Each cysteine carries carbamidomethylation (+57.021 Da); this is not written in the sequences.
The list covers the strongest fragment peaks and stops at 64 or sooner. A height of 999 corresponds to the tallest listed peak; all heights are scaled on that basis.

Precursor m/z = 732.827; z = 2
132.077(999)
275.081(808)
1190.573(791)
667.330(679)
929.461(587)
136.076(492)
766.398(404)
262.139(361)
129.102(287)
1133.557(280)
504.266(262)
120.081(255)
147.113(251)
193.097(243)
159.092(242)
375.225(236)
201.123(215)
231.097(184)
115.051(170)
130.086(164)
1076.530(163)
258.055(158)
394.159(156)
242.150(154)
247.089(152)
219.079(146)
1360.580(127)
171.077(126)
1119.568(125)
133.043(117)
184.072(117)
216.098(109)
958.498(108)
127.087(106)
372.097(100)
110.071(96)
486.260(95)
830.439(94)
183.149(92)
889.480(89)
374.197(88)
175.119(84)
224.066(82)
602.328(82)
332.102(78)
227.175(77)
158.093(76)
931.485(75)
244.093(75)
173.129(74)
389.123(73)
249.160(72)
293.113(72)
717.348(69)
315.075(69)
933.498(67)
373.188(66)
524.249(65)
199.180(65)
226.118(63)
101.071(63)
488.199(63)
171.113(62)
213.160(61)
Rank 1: NCGGFYVYELDK 99%
Chemical formula: C66H93N15O21S
Cleavages seen: 10 of 11
Identified fragments:
| m/z | ion |
|---|---|
| 275.081 | b2 |
| 1190.573 | y10 |
| 667.330 | y5 |
| 929.461 | y7 |
| 136.076 | imm. Y |
| 766.398 | y6 |
| 262.139 | y2 |
| 129.102 | y1-H2O |
| 1133.557 | y9 |
| 504.266 | y4 |
| 120.081 | imm. F |
| 147.113 | y1 |
| 375.225 | y3 |
| 115.051 | int(GG) |
| 130.086 | y1-NH3 |
| 1076.530 | y8 |
| 258.055 | b2-NH3 |
| 247.089 | a2 |
| 133.043 | imm. C(cam) |
| 372.097 | b4-NH3 |
| 486.260 | y4-H2O |
| 332.102 | b3 |
| 389.123 | b4 |
| 293.113 | int(YE) |
| 315.075 | b3-NH3 |

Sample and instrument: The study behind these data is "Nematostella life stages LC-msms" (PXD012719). The sample material stems from Nematostella vectensis. The proteins were cleaved with trypsin. The instrument was Q Exactive. Fragment peaks have been charge-reduced to 1+ wherever their charge could be determined.